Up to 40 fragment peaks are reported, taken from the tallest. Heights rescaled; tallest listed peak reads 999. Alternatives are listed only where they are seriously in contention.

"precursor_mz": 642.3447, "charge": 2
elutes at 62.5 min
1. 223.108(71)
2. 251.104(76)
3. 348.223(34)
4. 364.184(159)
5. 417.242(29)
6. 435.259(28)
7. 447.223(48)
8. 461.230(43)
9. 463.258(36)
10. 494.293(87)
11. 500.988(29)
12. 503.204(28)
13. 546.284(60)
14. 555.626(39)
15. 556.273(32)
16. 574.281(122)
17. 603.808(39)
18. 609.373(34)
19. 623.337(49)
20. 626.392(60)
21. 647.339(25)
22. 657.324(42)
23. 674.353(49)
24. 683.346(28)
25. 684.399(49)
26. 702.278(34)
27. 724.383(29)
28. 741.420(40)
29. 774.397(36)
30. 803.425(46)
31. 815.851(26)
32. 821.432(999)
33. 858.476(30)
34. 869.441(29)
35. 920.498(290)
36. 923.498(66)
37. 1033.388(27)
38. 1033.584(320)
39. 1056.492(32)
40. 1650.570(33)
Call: SYLVPTEFVTK (prob. 0.99)
Modified residues: none
Molecular formula: C61H94N12O18
Theoretical neutral mass: 1282.6809 Da
Share of listed intensity explained: 69%
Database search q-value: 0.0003
Neutral mass: 1282.675 Da
Stretches of unproven order: S1-Y2, F8-K11
Peak labels: y4 494.29, y5 623.34, y6 724.38, y7 821.43, y8 920.50, y9 1033.58, b2 251.10, b3 364.18, b4 463.26, y7-H2O 803.43, a2 223.11, a4 435.26, internal-PTEFV 574.28

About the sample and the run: Peptides were produced with trypsin as the protease. Instrument | timsTOF Pro.